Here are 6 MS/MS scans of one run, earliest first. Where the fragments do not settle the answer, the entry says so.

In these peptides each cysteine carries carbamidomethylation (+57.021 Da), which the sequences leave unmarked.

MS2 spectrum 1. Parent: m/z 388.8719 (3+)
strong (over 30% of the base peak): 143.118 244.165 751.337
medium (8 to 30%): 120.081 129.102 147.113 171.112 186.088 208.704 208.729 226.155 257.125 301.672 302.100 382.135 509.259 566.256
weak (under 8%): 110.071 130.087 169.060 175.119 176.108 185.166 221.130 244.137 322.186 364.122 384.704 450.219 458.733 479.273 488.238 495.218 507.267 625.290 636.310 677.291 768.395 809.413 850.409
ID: AVGQALHEDPK (confidence 99%)
Peak assignments:
147.11 → y1
244.17 → y2
488.24 → y4
625.29 → y5
809.41 → y7
171.11 → b2
129.10 → y1-18
130.09 → y1-17
226.16 → y2-18
143.12 → a2
186.09 → internal GQ
257.13 → internal GQA
322.19 → internal ALH
364.12 → internal HED-18
382.14 → internal HED
495.22 → internal LHED
110.07 → imm. H

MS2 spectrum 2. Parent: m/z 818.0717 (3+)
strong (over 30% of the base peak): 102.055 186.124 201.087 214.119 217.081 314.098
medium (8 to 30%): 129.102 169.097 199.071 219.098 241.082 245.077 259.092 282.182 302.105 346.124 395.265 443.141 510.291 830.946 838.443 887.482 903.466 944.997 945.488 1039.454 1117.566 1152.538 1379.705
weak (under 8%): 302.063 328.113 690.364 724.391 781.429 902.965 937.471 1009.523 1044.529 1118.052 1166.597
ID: NVPQHQDGYIKVPAIIDESEEA (confidence 90%)
Peak assignments:
219.10 → y2
214.12 → b2
1039.45 → b9
1152.54 → b10
1379.71 → b12
690.36 → b12^2
830.95 → b15^2
887.48 → b16^2
945.00 → b17^2
1009.52 → b18^2
1117.57 → b20^2
201.09 → y2-18
1044.53 → b19-17^2
186.12 → a2
169.10 → internal PA
199.07 → internal ES-18
217.08 → internal ES
241.08 → internal EE-18
245.08 → internal DE
259.09 → internal EE
282.18 → internal PAI
328.11 → internal ESE-18
346.12 → internal ESE
395.27 → internal PAII
510.29 → internal PAIID
102.06 → imm. E

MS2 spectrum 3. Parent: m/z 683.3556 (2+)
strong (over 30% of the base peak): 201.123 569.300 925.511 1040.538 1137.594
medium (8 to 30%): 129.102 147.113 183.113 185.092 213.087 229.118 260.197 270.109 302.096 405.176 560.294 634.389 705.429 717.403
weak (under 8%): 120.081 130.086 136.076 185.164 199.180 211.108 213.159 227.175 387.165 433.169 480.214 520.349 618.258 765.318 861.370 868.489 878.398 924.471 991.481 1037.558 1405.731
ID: EVPDGYANFLIK (confidence 99%)
Peak assignments:
147.11 → y1
260.20 → y2
520.35 → y4
634.39 → y5
705.43 → y6
868.49 → y7
925.51 → y8
1040.54 → y9
1137.59 → y10
569.30 → y10^2
229.12 → b2
129.10 → y1-18
130.09 → y1-17
560.29 → y10-18^2
211.11 → b2-18
201.12 → a2
185.09 → internal PD-28
199.18 → internal LI-28
213.09 → internal PD
227.18 → internal LI
270.11 → internal PDG
433.17 → internal PDGY
120.08 → imm. F
136.08 → imm. Y

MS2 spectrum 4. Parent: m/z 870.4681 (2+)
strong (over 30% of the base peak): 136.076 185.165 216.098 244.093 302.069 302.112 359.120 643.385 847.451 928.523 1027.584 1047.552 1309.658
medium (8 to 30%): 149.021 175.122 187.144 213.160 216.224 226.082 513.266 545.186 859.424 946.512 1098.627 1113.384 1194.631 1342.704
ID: VIGQDEAVDAVANAVIR (confidence 65%) / VIGQDEAVDAVANAVLR (confidence 35%)
The I/L forms fit the peaks equally well.
Peak assignments (best match):
175.12 → y1
643.39 → y6
928.52 → y9
1027.58 → y10
1098.63 → y11
1342.70 → y13
213.16 → b2
513.27 → b5
185.17 → a2

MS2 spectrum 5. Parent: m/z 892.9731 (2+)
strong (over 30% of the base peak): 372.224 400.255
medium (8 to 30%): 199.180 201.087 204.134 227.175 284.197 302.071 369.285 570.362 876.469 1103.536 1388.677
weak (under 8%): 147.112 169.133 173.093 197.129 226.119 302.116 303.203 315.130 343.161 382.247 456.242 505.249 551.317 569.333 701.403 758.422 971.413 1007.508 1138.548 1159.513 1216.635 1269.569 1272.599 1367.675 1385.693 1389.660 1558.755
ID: LVALGDSLTQGVGDPTNK (confidence 60%)
Peak assignments:
147.11 → y1
1216.64 → y12
1388.68 → y14
284.20 → b3
569.33 → b6
551.32 → b6-18

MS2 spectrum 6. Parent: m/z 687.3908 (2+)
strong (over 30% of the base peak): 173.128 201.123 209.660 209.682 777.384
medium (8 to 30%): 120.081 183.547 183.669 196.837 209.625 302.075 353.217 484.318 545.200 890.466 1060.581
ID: SILGIIPNFGGSAK (confidence 90%)
Peak assignments:
777.38 → y8
890.47 → y9
1060.58 → y11
201.12 → b2
484.32 → b5
353.22 → b4-18
173.13 → a2
120.08 → imm. F

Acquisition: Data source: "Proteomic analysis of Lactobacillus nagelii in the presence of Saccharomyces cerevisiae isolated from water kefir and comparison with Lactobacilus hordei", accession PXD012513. The sample: organism: Liquorilactobacillus hordei; strain: TMW 1.1822; material: whole culture cells; treatment: none (single culture); time: 10 hour; medium: water kefir medium. Digestion protease: trypsin. Fragment spectra were generated by HCD and measured on Q Exactive HF.